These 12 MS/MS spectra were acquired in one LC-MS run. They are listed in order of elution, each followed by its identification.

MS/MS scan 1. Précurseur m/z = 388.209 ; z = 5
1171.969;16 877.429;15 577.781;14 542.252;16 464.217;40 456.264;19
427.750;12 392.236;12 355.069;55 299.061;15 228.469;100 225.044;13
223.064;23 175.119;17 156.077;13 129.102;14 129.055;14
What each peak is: 175.119 (y1 +R), 392.236 (y7²⁺), 427.750 (y8²⁺ +A), 456.264 (y9²⁺ +G), 464.217 (b8²⁺), 542.252 (b10²⁺ +VG), 577.781 (b11²⁺ +A)
Proposed peptides:
  [Acetyl]-SSRPGREDVGAAGARRPR 90%
Backbone bonds with an ion: 5 of 17 | Residues whose order the peaks leave open: S1-D8, A12-P17

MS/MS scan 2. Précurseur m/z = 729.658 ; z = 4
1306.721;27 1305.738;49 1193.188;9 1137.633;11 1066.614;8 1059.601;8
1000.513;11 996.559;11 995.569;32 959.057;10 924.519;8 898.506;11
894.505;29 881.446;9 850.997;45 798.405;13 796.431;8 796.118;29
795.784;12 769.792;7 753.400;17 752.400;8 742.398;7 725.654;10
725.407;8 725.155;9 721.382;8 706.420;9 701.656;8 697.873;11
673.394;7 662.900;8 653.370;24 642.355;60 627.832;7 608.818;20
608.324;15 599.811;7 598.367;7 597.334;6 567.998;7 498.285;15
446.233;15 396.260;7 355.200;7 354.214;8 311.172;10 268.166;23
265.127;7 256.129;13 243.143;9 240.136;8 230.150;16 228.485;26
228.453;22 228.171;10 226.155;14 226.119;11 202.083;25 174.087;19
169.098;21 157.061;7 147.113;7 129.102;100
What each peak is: 147.113 (y1 +K), 446.233 (y5), 642.355 (y7 +PV), 898.506 (y9 +KQ), 995.569 (y10 +P), 498.285 (y10²⁺), 1066.614 (y11 +A), 1137.633 (y12 +A), 1305.738 (y14 +PA), 653.370 (y14²⁺), 850.997 (y18²⁺), 894.505 (y19²⁺ +S), 1059.601 (y22²⁺ +TTK), 1193.188 (y25²⁺ +PAV), 795.784 (y25³⁺), 202.083 (b2 +NS), 798.405 (b8), 1000.513 (b10 +TT), 608.324 (b12²⁺ +KS), 129.102 (y1-H2O), 753.400 (y8-NH3), 881.446 (b9-H2O), 599.811 (b12-NH3²⁺), 174.087 (a2), 725.155 (parent-H2O⁴⁺), 725.407 (parent-NH3⁴⁺), 169.098 (int(PA)), 226.119 (int(QP)), 226.155 (int(KP)), 228.171 (int(VK)), 230.150 (int(TK)), 240.136 (int(PAA)), 256.129 (int(SPA)), 268.166 (int(PAV)), 311.172 (int(PAAA)), 354.214 (int(PKQ)), 355.200 (int(SPAV)), 396.260 (int(KPAV)), 725.654 (parent-NH3⁴⁺ iso1), 796.118 (y25³⁺ iso1)
Proposed peptides:
  NSSNKPAVTTKSPAVKPAAAPKQPVGGGQK 90%
Backbone bonds with an ion: 14 of 29 | Residues whose order the peaks leave open: N1-S2, S3-K5, P6-V8, P13-K16, P17-A18, K22-Q23, P24-V25, G26-Q29

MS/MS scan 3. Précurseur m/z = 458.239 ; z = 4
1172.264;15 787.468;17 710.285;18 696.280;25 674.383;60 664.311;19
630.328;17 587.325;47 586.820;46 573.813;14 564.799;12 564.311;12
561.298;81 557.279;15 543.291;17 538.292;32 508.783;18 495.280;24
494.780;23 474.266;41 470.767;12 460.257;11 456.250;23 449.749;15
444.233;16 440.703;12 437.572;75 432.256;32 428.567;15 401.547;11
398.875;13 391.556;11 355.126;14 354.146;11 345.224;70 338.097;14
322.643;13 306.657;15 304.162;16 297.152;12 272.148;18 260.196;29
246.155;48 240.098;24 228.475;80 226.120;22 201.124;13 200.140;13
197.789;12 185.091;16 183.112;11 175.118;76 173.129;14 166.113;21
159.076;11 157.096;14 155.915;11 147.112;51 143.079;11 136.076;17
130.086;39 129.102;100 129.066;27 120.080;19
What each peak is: 175.118 (y1 +R), 304.162 (y2 +E), 432.256 (y3 +K), 561.298 (y4 +E), 674.383 (y5 +L), 787.468 (y6 +L), 543.291 (y4-H2O), 272.148 (y4-H2O²⁺), 449.749 (y7-NH3²⁺), 564.311 (y9-H2O²⁺), 564.799 (y9-NH3²⁺), 240.098 (b2-NH3), 355.126 (b3-NH3)
Proposed peptides:
  QQDANKETQLLEKER 99%
Backbone bonds with an ion: 6 of 14 | Residues whose order the peaks leave open: Q1-Q9

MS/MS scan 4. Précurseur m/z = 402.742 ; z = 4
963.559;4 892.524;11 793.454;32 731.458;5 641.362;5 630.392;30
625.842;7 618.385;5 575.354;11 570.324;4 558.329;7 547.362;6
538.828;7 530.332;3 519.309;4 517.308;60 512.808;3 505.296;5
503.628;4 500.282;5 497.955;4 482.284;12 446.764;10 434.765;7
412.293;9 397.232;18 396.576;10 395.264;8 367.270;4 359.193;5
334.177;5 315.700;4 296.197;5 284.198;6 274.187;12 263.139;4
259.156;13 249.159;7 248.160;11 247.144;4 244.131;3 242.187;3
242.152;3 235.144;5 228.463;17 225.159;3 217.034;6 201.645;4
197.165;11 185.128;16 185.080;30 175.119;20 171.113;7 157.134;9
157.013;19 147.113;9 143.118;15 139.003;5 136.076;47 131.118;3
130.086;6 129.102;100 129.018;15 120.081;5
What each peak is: 147.113 (y1 +K), 248.160 (y2 +T), 505.296 (y4 +KE), 618.385 (y5 +I), 731.458 (y6 +I), 434.765 (y7²⁺ +H), 512.808 (y9²⁺ +GV), 570.324 (y10²⁺ +D), 503.628 (y13³⁺ +KLQ), 641.362 (b6), 129.102 (y1-H2O), 130.086 (y1-NH3), 359.193 (y3-H2O), 625.842 (y11-NH3²⁺)
Proposed peptides:
  VKLQDGVHIIKETK 90%
Backbone bonds with an ion: 10 of 13 | Residues whose order the peaks leave open: K2-Q4, K11-E12

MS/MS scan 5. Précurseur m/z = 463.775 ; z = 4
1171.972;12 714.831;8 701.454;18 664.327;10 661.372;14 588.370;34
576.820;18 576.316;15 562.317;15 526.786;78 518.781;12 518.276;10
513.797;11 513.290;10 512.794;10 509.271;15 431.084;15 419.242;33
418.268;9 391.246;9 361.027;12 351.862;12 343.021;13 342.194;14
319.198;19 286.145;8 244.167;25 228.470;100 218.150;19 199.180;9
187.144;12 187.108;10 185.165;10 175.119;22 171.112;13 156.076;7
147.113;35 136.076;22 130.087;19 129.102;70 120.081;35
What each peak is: 147.113 (y1 +K), 218.150 (y2 +A), 319.198 (y3 +T), 418.268 (y4 +V), 588.370 (y6 +GI), 701.454 (y7 +I), 419.242 (b3 +RYV), 526.786 (b9²⁺), 576.316 (b10²⁺ +V), 661.372 (b12²⁺ +IG), 129.102 (y1-H2O), 130.087 (y1-NH3), 518.276 (b9-NH3²⁺), 391.246 (a3), 136.076 (Imm-Y), 518.781 (b9-NH3²⁺ iso1), 576.820 (b10²⁺ iso1)
Proposed peptides:
  RYVPVKGDHVIGIVTAK 99%
Backbone bonds with an ion: 9 of 16 | Residues whose order the peaks leave open: R1-V3, P4-H9

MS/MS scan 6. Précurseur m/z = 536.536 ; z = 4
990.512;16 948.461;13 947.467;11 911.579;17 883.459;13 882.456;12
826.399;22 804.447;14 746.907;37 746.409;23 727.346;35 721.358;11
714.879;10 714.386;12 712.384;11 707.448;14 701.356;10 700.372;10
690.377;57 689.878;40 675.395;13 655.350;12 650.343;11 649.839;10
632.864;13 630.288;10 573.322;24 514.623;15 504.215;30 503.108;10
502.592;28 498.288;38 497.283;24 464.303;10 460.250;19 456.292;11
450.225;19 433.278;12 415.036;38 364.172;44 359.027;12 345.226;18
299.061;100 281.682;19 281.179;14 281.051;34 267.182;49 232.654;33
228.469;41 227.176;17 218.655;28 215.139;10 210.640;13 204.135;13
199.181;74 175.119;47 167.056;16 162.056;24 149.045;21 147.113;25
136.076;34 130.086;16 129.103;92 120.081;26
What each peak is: 147.113 (y1 +K), 204.135 (y2 +G), 433.278 (y4 +TK), 804.447 (y7 +EEL), 990.512 (y9 +GE), 227.176 (b2 +LL), 129.103 (y1-H2O), 130.086 (y1-NH3), 199.181 (a2)
Proposed peptides:
  LLPERQTDVTGEEELTKGK 90%
Backbone bonds with an ion: 6 of 18 | Residues whose order the peaks leave open: P3-T10, G11-E12, E13-L15, T16-K17

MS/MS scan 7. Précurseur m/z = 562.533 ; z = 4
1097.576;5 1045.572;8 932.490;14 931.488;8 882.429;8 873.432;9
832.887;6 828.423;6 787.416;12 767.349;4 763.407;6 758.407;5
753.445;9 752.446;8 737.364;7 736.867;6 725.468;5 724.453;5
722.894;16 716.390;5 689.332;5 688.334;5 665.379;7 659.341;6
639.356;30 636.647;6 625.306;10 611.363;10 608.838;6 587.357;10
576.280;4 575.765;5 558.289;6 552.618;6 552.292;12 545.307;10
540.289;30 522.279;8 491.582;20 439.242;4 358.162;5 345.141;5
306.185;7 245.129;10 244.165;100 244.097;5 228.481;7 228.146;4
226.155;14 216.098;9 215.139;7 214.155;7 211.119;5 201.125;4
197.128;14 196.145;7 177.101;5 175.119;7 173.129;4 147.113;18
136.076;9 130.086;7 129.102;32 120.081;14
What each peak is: 147.113 (y1 +K), 244.165 (y2 +P), 558.289 (y5 +AQD), 659.341 (y6 +T), 758.407 (y7 +V), 873.432 (y8 +D), 763.407 (b7), 129.102 (y1-H2O), 130.086 (y1-NH3), 226.155 (y2-H2O), 197.128 (a2)
Proposed peptides:
  [Gln->pyro-Glu]-QLVARPDVVEM[Oxidation]HDVTAQDPK 90%
Backbone bonds with an ion: 7 of 19 | Residues whose order the peaks leave open: Q1-D7, V8-H12, A16-D18
Apparently also in the isolation window: ARPNTVISQEPFVPK (3+, m/z 561.65): 228.146 (b2), 439.242 (b4), 540.289 (b5), 587.357 (y5), 639.356 (b6), 752.446 (b7), 931.488 (y8)

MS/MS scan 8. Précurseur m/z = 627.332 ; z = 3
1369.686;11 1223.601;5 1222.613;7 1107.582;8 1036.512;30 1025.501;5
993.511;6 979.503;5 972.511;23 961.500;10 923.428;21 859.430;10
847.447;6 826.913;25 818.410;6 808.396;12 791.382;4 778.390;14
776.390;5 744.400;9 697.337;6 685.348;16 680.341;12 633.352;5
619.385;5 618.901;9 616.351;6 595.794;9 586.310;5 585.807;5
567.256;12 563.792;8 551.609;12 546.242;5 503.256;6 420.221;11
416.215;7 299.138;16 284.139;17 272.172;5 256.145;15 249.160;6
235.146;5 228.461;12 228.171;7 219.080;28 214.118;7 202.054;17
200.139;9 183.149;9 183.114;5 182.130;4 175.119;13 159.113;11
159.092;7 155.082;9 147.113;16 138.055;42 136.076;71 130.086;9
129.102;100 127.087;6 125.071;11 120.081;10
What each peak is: 147.113 (y1 +K), 1107.582 (y9), 1222.613 (y10 +D), 1369.686 (y11 +F), 685.348 (y11²⁺), 778.390 (y12²⁺ +W), 826.913 (y13²⁺ +P), 551.609 (y13³⁺), 228.171 (b2 +KV), 129.102 (y1-H2O), 130.086 (y1-NH3), 120.081 (Imm-F), 136.076 (Imm-Y), 159.092 (Imm-W)
Proposed peptides:
  KVPWFDQQNGRTYLK 90%
Backbone bonds with an ion: 6 of 14 | Residues whose order the peaks leave open: K1-V2, Q7-L14
Apparently also in the isolation window: AM[Oxidation]LDQLM[Oxidation]GTSR (2+, m/z 627.79): 175.119 (y1), 219.080 (b2), 420.221 (y4), 567.256 (y5), 680.341 (y6), 808.396 (y7), 923.428 (y8), 1036.512 (y9)

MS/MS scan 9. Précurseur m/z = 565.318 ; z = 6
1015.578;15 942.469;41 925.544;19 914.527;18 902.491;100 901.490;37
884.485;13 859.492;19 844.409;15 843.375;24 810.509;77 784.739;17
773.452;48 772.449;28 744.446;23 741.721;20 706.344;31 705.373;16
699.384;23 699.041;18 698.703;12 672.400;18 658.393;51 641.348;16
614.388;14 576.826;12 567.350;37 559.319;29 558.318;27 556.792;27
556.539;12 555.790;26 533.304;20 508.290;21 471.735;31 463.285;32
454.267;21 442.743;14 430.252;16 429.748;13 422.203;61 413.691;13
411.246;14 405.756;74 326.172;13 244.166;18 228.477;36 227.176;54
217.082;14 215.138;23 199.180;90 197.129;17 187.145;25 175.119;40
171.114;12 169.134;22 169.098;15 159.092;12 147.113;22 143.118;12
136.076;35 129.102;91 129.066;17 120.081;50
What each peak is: 147.113 (y1 +K), 244.166 (y2 +P), 614.388 (y5 +EKL), 810.509 (y7 +PV), 405.756 (y7²⁺), 706.344 (b6), 422.203 (b7²⁺ +H), 942.469 (b8 +V), 471.735 (b8²⁺), 555.790 (b10²⁺ +PA), 698.703 (b19³⁺), 741.721 (b20³⁺ +E), 129.102 (y1-H2O), 169.098 (b2-NH3), 413.691 (b7-NH3²⁺), 902.491 (b16-NH3²⁺), 326.172 (int(PVE)), 454.267 (int(PVEK)), 567.350 (int(PVEKL)), 120.081 (Imm-F), 136.076 (Imm-Y), 699.041 (b19³⁺ iso1)
Proposed peptides:
  KGYEEVHVPALKPKPFGSEEQLLPVEKLPK 90%
Backbone bonds with an ion: 10 of 29 | Residues whose order the peaks leave open: K1-V6, P9-A10, L11-E19, Q21-L23, P24-V25, E26-L28
Apparently also in the isolation window: LLETLFVHR (2+, m/z 564.33): 175.119 (y1), 227.176 (b2), 411.246 (y3), 558.318 (y4), 772.449 (y6), 901.490 (y7)

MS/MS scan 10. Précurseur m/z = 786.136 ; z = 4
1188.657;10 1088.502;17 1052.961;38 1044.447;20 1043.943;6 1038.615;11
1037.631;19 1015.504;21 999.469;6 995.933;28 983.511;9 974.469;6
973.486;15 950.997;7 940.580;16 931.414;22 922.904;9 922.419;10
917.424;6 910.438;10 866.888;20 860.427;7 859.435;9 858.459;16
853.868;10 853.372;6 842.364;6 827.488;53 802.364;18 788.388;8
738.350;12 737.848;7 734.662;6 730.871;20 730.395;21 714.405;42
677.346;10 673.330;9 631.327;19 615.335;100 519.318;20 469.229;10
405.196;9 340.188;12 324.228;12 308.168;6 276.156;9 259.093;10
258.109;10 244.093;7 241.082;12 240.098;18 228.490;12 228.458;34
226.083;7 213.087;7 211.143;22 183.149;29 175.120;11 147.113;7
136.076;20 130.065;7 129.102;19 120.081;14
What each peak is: 147.113 (y1 +K), 276.156 (y2 +E), 405.196 (y3 +E), 615.335 (y5 +PL), 308.168 (y5²⁺), 714.405 (y6 +V), 827.488 (y7 +L), 940.580 (y8 +L), 1037.631 (y9 +P), 519.318 (y9²⁺), 631.327 (b5), 730.395 (b6 +V), 858.459 (b7 +Q), 973.486 (b8 +D), 1088.502 (b9 +D), 673.330 (b11²⁺ +KE), 737.848 (b12²⁺ +E), 802.364 (b13²⁺ +E), 866.888 (b14²⁺ +E), 931.414 (b15²⁺ +E), 995.933 (b16²⁺ +E), 1052.961 (b17²⁺ +N), 734.662 (b18³⁺ +P), 129.102 (y1-H2O), 922.419 (b15-H2O²⁺), 922.904 (b15-NH3²⁺), 1043.943 (b17-H2O²⁺), 1044.447 (b17-NH3²⁺), 183.149 (int(PL-CO)), 211.143 (int(PL)), 241.082 (int(EE-H2O)), 244.093 (int(QD)), 259.093 (int(EE)), 324.228 (int(PLL)), 340.188 (int(PLE)), 469.229 (int(PLEE)), 738.350 (b12²⁺ iso1)
Proposed peptides:
  MRLTEVQDDKEEEEEENPLLVPLEEK 99%
Backbone bonds with an ion: 19 of 25 | Residues whose order the peaks leave open: M1-E5, K10-E11, P22-L23

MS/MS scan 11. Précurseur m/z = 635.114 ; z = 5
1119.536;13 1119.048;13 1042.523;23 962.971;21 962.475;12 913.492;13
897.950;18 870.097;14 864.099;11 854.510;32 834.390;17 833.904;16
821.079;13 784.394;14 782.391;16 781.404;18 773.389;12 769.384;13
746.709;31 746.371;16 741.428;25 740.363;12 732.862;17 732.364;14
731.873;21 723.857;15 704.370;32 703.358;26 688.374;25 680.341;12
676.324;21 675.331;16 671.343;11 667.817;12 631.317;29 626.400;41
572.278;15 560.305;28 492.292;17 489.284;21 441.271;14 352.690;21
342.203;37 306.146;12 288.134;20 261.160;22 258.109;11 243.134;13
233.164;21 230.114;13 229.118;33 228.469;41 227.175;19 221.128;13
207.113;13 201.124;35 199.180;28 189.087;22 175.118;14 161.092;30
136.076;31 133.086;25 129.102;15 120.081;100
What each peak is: 175.118 (y1 +R), 492.292 (y4 +VFA), 704.370 (y6 +PD), 352.690 (y6²⁺), 631.317 (y10²⁺), 769.384 (y12²⁺ +FE), 833.904 (y13²⁺ +E), 897.950 (y14²⁺ +K), 962.475 (y15²⁺ +E), 703.358 (y17³⁺ +AL), 1119.048 (y18²⁺ +E), 746.371 (y18³⁺), 189.087 (b2 +TS), 161.092 (a2), 120.081 (Imm-F), 136.076 (Imm-Y), 746.709 (y18³⁺ iso1), 962.971 (y15²⁺ iso1)
Proposed peptides:
  TSFTQEQIEALEKEFERTHYPDVFAR 90%
Backbone bonds with an ion: 11 of 25 | Residues whose order the peaks leave open: T1-S2, F3-I8, A10-L11, F15-E16, R17-Y20, P21-D22, V23-A25

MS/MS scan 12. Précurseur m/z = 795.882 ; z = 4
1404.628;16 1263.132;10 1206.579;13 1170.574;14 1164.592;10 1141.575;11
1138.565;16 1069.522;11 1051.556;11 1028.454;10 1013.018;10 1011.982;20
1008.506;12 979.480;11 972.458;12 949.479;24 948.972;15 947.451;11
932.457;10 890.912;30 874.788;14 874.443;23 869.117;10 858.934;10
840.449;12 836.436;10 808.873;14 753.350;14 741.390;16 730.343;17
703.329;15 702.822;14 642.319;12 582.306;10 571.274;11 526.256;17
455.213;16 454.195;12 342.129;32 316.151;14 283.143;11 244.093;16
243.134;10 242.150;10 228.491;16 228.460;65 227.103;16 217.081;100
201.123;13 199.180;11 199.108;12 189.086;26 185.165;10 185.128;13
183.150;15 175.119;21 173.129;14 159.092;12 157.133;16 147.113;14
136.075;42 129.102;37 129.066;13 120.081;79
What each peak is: 147.113 (y1 +K), 1404.628 (y12), 702.822 (y12²⁺), 753.350 (y13²⁺ +T), 890.912 (y15²⁺ +FQ), 947.451 (y16²⁺ +L), 1011.982 (y17²⁺ +E), 1170.574 (y20²⁺ +GFI), 217.081 (b2 +SE), 316.151 (b3 +V), 129.102 (y1-H2O), 808.873 (y14-NH3²⁺), 1138.565 (y20-CH4SO²⁺), 1263.132 (b23-H2O²⁺), 189.086 (a2), 242.150 (int(LAG)), 342.129 (int(PED)), 455.213 (int(EVPE)), 120.081 (Imm-F), 703.329 (y12²⁺ iso1)
Proposed peptides:
  SEVPEDLAGFIELFQTPSHTKESM[Oxidation]TNEK 90%
Backbone bonds with an ion: 9 of 27 | Residues whose order the peaks leave open: S1-E2, P4-A8, G9-I11, F14-Q15, P17-E27

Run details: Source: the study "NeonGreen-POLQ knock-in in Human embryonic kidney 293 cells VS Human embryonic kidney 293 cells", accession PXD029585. Sample: Homo sapiens. Sample details: strain: HEK-293T; material: nuclear extract; extract: mNeonGreen-Trap immunoprecipitation. The proteins underwent trypsin digestion. Fragmentation by HCD; spectra measured on Orbitrap Exploris 480.